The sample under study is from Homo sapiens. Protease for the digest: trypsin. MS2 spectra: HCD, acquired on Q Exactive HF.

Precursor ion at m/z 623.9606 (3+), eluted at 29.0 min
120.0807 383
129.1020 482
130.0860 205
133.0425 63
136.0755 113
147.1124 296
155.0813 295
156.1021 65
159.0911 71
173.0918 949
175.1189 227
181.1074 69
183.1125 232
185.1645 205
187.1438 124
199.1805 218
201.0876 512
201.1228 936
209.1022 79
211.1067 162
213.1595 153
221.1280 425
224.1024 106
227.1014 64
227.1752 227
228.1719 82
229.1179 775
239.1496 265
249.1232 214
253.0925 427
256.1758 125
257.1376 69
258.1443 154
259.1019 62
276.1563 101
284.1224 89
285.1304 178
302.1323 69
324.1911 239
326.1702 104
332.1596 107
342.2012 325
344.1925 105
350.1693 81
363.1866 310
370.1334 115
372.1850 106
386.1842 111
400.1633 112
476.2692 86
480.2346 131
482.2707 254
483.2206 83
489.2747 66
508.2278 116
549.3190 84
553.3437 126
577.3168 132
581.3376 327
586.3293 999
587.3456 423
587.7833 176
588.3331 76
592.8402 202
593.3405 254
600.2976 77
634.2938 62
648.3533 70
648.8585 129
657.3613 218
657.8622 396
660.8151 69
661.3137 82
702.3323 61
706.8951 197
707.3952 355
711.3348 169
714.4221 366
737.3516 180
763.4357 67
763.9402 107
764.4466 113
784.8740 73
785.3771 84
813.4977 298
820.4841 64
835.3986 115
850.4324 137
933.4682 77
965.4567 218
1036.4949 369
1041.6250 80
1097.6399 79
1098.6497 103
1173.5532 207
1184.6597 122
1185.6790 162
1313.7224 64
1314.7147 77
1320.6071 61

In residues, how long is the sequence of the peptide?
A total of 16 residues.

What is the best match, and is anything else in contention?
1) AETFTFHADIC[Carbamidomethyl]TLSEK | 0.99

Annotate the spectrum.
120.08 → immonium F
129.10 → y1-H2O
130.09 → y1-NH3
133.04 → immonium C(cam)
147.11 → y1
173.09 → a2
201.09 → b2
258.14 → y2-H2O
276.16 → y2
284.12 → b3-H2O
302.13 → b3
332.16 → internal TFT-H2O
350.17 → internal TFT
363.19 → y3
386.18 → internal TFH
476.27 → y4
577.32 → y5
660.82 → y11^2+
661.31 → y11^2+ iso1
702.33 → y12-H2O^2+
711.33 → y12^2+
737.35 → y6
784.87 → y13^2+
785.38 → y13^2+ iso1
835.40 → y14^2+
850.43 → y7
965.46 → y8
1036.49 → y9
1173.55 → y10
1320.61 → y11

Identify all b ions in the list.
b2 and b3.

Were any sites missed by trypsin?
No, none.

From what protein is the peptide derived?
Albumin (ALB, P02768), residues 528 to 543.

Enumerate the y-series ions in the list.
y1, y2, y3, y4, y5, y6, y7, y8, y9, y10, y11, y12, y13 and y14.